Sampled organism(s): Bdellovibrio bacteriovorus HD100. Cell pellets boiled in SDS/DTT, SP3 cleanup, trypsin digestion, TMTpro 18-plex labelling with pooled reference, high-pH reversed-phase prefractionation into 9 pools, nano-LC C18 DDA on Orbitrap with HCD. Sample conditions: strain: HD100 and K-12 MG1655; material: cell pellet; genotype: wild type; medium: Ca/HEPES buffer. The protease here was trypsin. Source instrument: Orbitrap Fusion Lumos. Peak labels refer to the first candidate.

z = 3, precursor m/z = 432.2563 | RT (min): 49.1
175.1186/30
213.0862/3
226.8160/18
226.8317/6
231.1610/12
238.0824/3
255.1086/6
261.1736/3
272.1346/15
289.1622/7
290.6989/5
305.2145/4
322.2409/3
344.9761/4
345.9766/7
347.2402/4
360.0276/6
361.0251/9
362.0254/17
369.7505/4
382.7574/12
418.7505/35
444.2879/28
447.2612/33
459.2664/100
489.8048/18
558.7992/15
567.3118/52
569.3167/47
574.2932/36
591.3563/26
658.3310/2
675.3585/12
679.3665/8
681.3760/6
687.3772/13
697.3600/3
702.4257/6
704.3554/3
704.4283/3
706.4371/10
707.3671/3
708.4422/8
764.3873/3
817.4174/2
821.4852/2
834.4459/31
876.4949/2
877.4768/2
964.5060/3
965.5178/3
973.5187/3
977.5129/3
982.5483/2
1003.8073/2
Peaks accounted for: y1 (175.1186), y2 (289.1622), y4 (459.2664), y5 (574.2932), y6 (687.3772), y7 (834.4459), b1 2+ (231.1610), b4 2+ (418.7505), b5 2+ (447.2612), y2-NH3 (272.1346), y7-NH3 (817.4174), b2-NH3 (591.3563), b5-NH3 (876.4949), intact tag (305.2145)
Proposed peptides:
1. [+304.2071]-RFIDGINR (confidence 0.60)
2. [+304.2071]-RFIDGLNR (confidence 0.35)
These differ only by I and L, which have the same mass.
Neutral mass: 1293.747 Da